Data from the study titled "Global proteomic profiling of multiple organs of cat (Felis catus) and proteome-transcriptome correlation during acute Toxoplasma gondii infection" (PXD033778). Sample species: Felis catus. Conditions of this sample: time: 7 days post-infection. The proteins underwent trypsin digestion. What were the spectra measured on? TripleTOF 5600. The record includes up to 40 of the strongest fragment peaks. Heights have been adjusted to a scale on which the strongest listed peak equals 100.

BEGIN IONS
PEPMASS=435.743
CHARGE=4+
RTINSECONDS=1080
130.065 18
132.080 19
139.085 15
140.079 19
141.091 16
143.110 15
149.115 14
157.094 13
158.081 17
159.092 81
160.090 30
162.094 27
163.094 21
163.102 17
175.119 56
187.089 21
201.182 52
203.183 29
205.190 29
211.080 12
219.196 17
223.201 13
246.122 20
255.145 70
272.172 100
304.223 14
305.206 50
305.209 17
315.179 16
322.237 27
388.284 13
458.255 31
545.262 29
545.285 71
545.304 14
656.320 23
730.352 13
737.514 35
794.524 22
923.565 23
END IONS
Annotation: 175.12 = y1 +R, 272.17 = y2 +P, 458.26 = y3 +W, 545.29 = y4 +S, 730.35 = y6 +GQ, 737.51 = b1 +[iTRAQ8plex]-K[iTRAQ8plex], 794.52 = b2 +G, 923.57 = b3 +E, 255.15 = y2-NH3, 656.32 = y5-NH3, 159.09 = immonium W
Match: [iTRAQ8plex]-K[iTRAQ8plex]GESGQSWPR
Confidence: 0.99
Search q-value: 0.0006 | Source protein: Prostaglandin E synthase 3 (PTGES3, A0ABI7X6Q5) | Protein positions: 83-92 | Protein's organism: Felis catus | Neutral mass: 1738.943 Da